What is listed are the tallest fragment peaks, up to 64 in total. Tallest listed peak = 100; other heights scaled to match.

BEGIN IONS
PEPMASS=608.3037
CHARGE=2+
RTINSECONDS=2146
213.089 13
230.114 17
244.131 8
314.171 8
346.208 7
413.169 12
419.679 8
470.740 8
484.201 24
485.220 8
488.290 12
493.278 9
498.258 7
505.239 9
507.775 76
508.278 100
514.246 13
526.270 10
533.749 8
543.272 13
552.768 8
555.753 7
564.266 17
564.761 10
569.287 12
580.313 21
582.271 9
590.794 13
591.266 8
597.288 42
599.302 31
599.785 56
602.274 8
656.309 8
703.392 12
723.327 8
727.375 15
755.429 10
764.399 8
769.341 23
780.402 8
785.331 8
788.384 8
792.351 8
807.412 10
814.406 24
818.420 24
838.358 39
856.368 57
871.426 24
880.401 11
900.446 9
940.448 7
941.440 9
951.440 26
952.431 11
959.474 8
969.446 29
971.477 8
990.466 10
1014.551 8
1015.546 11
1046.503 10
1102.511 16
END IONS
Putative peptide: LGSSGSFSFAQK
Assignment confidence: confident
PTMs: none; Monoisotopic mass: 1214.5932 Da; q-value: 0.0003; Residues whose order the peaks leave open: G2-S4, Q11-K12
Ions assigned: 346.208 (y3+), 493.278 (y4+), 514.246 (y10-H2O++), 580.313 (y5+), 599.302 (precursor-H2O++), 599.785 (precursor-NH3++), 723.327 (b8+), 727.375 (y6+), 814.406 (y7+), 871.426 (y8+), 940.448 (y9-H2O+), 941.440 (b10+), 1102.511 (y11+)

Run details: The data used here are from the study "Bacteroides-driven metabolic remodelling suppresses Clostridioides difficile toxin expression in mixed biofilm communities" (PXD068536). The analysed material came from Phocaeicola dorei CL02T00C15. The study asks how Bacteroides species change Clostridioides difficile toxin expression in mixed biofilms. Proteomics compares Phocaeicola (Bacteroides) dorei biofilms grown alone with biofilms co-cultured with C. difficile, three biological replicates each. Recorded for this sample: strain: CL02T00C15; medium: SAB+ broth. The peptides come from proteins digested with trypsin. The peptides were measured on timsTOF Pro.